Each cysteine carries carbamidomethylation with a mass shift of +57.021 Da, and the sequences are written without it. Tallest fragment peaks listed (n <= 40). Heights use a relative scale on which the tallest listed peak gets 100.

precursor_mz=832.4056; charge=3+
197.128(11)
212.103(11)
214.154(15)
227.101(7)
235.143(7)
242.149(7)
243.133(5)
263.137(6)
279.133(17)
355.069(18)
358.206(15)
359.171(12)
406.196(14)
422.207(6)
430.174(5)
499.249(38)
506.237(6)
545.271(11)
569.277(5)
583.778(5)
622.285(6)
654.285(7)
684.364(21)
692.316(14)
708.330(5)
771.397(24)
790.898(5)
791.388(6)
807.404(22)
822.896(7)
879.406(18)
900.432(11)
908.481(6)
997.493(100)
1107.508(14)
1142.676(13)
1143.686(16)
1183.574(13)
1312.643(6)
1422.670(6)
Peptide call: VYYGPNIPNFFWPESPQTPNK, probability 0.90
Mods: none | Molecular formula: C120H163N27O32 | Calculated mass: 2494.1957 Da | Precursor mass error: -0.3 ppm | Matched intensity: 59% | Protein match: Band 7 domain-containing protein (NEZAVI_LOCUS14165, A0A9P0HR03) | Protein positions: 295-315 | Neutral mass: 2494.195 Da
Assigned peaks:
197.128(11) ?
212.103(11) internal PN
214.154(15) ?
227.101(7) internal PE
235.143(7) a2
242.149(7) ?
243.133(5) ?
263.137(6) b2
279.133(17) ?
355.069(18) ?
358.206(15) y3
359.171(12) internal PNF
406.196(14) ?
422.207(6) ?
430.174(5) ?
499.249(38) y9++
506.237(6) internal PNFF
545.271(11) ?
569.277(5) ?
583.778(5) y10-NH3++
622.285(6) ?
654.285(7) ?
684.364(21) y6
692.316(14) internal PNFFW
708.330(5) ?
771.397(24) y7
790.898(5) ?
791.388(6) ?
807.404(22) b7
822.896(7) ?
879.406(18) ?
900.432(11) y8
908.481(6) ?
997.493(100) y9
1107.508(14) ?
1142.676(13) ?
1143.686(16) ?
1183.574(13) y10
1312.643(6) b11
1422.670(6) ?

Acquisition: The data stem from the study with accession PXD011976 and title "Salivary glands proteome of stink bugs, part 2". The sample material stems from Nezara viridula. Salivary gland proteomes of two phytophagous stink bugs, the invasive brown marmorated stink bug and the native southern green stink bug, were characterised by LC-MS/MS to compare salivary protein functions relevant to plant-insect interactions. This part of the dataset holds the southern green stink bug sample. The sample: material: salivary glands; sex and stage: mature female; extract: soluble protein extract, trypsin digest. Digested with trypsin. Spectra from Q Exactive Plus.